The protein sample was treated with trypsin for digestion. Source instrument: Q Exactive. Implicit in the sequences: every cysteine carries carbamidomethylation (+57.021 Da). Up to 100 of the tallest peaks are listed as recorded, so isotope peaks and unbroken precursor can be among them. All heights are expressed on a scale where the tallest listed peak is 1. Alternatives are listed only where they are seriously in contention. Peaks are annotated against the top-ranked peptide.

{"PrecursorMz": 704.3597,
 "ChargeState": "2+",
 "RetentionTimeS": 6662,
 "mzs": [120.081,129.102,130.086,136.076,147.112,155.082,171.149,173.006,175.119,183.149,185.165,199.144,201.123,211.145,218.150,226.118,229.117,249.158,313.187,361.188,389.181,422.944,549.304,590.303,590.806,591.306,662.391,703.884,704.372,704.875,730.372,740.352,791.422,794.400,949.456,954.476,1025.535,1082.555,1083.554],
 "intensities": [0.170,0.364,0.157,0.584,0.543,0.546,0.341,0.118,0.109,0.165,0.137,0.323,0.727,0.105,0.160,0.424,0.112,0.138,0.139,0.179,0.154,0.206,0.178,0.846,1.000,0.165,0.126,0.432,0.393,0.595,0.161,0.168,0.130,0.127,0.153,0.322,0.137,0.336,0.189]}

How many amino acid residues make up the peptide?
Number of residues: 13.

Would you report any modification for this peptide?
Negative.

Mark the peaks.
* 129.102 = y1-H2O
* 130.086 = y1-NH3
* 136.076 = immonium Y
* 147.112 = y1
* 155.082 = internal-PG
* 183.149 = internal-LP-CO
* 201.123 = a2
* 211.145 = internal-LP
* 218.150 = y2
* 226.118 = internal-PGA
* 229.117 = b2
* 389.181 = internal-PGAY
* 549.304 = y5
* 590.303 = y11^2+
* 590.806 = y11^2+ M+1
* 591.306 = y11^2+ M+2
* 662.391 = y6
* 791.422 = y7
* 954.476 = y8
* 1025.535 = y9
* 1082.555 = y10
* 1083.554 = y10 M+1

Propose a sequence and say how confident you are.
  EVPGAYELPYAAK (99%)

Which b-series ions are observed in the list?
b2.